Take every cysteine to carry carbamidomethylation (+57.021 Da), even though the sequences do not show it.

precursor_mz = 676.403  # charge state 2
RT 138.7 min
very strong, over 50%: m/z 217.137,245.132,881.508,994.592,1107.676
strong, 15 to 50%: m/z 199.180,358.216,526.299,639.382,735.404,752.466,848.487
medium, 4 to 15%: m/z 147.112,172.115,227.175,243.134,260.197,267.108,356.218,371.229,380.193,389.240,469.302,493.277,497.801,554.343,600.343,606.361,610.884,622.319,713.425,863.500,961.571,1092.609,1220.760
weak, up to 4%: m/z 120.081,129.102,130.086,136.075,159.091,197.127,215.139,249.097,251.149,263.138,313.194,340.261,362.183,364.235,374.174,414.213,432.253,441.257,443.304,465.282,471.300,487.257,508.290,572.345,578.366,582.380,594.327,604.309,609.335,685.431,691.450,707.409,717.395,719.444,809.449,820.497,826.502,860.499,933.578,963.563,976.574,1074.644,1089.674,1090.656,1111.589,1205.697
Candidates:
1. MLLLEILHEIK - almost certain, 99%
Modified residues: none
Molecular formula: C63H110N14O16S
Matched intensity: 84%
Cleavages seen: 10 of 10
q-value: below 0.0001
Protein match: ERO1-like protein alpha (ERO1A, Q96HE7)
Taxon: Homo sapiens
Measured neutral mass: 1350.791 Da
Stretches of unproven order: none
What each peak is: {"129.102": "y1-H2O", "130.086": "y1-NH3", "147.112": "y1", "199.180": "internal LL-CO", "215.139": "internal LE-CO", "217.137": "a2", "227.175": "internal LL", "243.134": "internal LE", "245.132": "b2", "249.097": "internal HE-H2O", "251.149": "internal LH", "260.197": "y2", "267.108": "internal HE", "340.261": "internal LLL", "356.218": "internal LLE", "358.216": "b3", "362.183": "internal LHE-H2O", "364.235": "internal ILH", "371.229": "y3-H2O", "380.193": "internal LHE", "389.240": "y3", "432.253": "y7-H2O^2+", "441.257": "y7^2+", "443.304": "a4", "469.302": "internal LLLE", "471.300": "b4", "493.277": "internal EILH", "497.801": "y8^2+", "508.290": "y4-H2O", "526.299": "y4", "554.343": "y9^2+", "572.345": "a5", "600.343": "b5", "610.884": "y10^2+", "639.382": "y5", "685.431": "a6", "713.425": "b6", "752.466": "y6", "826.502": "b7", "863.500": "y7-H2O", "881.508": "y7", "963.563": "b8", "976.574": "y8-H2O", "994.592": "y8", "1089.674": "y9-H2O", "1090.656": "y9-NH3", "1092.609": "b9", "1107.676": "y9", "1205.697": "b10", "1220.760": "y10"}

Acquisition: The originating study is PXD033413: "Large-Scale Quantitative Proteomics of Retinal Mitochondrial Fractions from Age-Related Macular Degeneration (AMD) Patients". The biological source of the sample is Homo sapiens. Conditions of this sample: material: retinal pigment epithelium, organelle-enriched fraction; clinical group: no AMD (Minnesota Grading System stage 1). Protease for the digest: trypsin. Mass spectrometer used: Orbitrap Fusion Lumos.